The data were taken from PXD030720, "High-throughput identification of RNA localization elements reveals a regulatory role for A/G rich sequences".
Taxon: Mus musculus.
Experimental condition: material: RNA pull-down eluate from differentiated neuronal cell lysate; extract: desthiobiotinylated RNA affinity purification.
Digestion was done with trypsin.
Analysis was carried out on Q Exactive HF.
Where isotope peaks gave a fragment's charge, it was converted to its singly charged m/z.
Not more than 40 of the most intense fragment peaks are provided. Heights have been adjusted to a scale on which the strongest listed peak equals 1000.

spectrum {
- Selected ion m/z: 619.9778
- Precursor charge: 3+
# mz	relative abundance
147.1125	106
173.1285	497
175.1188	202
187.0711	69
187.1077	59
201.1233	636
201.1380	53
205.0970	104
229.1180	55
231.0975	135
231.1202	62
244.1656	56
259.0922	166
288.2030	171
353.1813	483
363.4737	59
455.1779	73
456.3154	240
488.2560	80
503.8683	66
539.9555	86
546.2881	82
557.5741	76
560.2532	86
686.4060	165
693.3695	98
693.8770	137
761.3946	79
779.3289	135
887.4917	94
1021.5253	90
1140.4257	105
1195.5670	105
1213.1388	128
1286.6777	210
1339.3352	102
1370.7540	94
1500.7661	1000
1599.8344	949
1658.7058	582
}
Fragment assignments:
y(1) 175.1188
internal-EV-CO 201.1233
internal-EV 229.1180
a(2) 231.0975
b(2) 259.0922
y(2) 288.2030
b(4)-H2O 455.1779
y(4) 546.2881
y(11) 2+ 693.3695
y(11) 2+ isotope 693.8770
b(10)-H2O 1195.5670
y(10) 1286.6777
y(12) 1500.7661
y(13) 1599.8344
Call: EEVDVQREDLVEEIR
Estimated confidence: 99%
Modified residues: none
Mass error: -0.0 ppm
Explained intensity: 52%
Protein's organism: Mus musculus
Precursor neutral mass: 1856.912 Da
Residues the ladder does not order: Q6-V11